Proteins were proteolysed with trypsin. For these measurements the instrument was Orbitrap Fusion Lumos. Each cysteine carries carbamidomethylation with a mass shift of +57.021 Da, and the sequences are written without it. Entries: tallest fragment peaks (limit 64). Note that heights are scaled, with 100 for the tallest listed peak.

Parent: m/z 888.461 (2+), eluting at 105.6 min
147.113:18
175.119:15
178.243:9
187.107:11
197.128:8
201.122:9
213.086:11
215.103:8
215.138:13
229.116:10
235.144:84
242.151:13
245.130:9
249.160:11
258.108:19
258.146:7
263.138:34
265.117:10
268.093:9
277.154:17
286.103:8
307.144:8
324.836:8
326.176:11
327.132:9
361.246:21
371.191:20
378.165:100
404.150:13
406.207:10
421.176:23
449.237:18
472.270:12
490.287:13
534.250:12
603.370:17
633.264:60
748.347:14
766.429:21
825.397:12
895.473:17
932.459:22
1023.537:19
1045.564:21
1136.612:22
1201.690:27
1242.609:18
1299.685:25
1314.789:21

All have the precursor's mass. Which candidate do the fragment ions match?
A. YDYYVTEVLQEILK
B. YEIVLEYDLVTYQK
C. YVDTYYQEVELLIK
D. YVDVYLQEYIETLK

Candidate D.

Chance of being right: 99%
Fragment ions:
- 147.113: y1
- 187.107: internal-VD-CO
- 197.128: internal-TL-H2O
- 215.103: internal-VD
- 215.138: internal-TL
- 235.144: a2
- 242.151: internal-LQ
- 245.130: b2-H2O
- 249.160: internal-YL-CO
- 258.108: internal-QE
- 263.138: b2
- 277.154: internal-YL
- 361.246: y3
- 371.191: internal-LQE
- 378.165: b3
- 472.270: y4-H2O
- 490.287: y4
- 603.370: y5
- 766.429: y6
- 895.473: y7
- 1023.537: y8
- 1136.612: y9
- 1299.685: y10